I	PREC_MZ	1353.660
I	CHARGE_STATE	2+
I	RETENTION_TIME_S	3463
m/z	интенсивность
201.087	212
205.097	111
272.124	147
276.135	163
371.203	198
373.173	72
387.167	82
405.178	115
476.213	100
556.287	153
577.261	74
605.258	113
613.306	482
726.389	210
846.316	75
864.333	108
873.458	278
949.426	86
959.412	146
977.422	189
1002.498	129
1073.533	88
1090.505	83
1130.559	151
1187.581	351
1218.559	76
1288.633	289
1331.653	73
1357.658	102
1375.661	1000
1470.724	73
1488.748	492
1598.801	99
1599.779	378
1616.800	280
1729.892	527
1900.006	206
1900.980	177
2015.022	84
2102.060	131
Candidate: GFAEAESDGIIQISTGGAEFLGGQHSK - confident
Mods: none
Calculated monoisotopic mass: 2705.2933 Da
Matched intensity: 98%
Bond coverage: 22 of 26
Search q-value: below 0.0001
Organism: Streptomyces peucetius
Neutral mass: 2705.305 Da
Labelled peaks: internal-AE at 201.09, b2 at 205.10, internal-AEA at 272.12, b3 at 276.14, y3 at 371.20, internal-SDGI at 373.17, b4-H2O at 387.17, b4 at 405.18, b5 at 476.21, y5 at 556.29, a6 at 577.26, b6 at 605.26, y6 at 613.31, y7 at 726.39, b9-H2O at 846.32, b9 at 864.33, y8 at 873.46, a10 at 949.43, b10-H2O at 959.41, b10 at 977.42, y9 at 1002.50, y10 at 1073.53, b11 at 1090.51, y11 at 1130.56, y12 at 1187.58, b12 at 1218.56, y13 at 1288.63, b13 at 1331.65, y14-H2O at 1357.66, y14 at 1375.66, y15-H2O at 1470.72, y15 at 1488.75, y16-H2O at 1598.80, y16-NH3 at 1599.78, y16 at 1616.80, y17 at 1729.89, y19 at 1900.01, y20 at 2015.02, y21 at 2102.06

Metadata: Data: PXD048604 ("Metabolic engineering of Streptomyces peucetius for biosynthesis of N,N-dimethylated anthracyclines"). The sample material stems from Streptomyces peucetius subsp. caesius. The peptides come from proteins digested with trypsin. The spectra come from Q Exactive HF, and fragmentation was by HCD.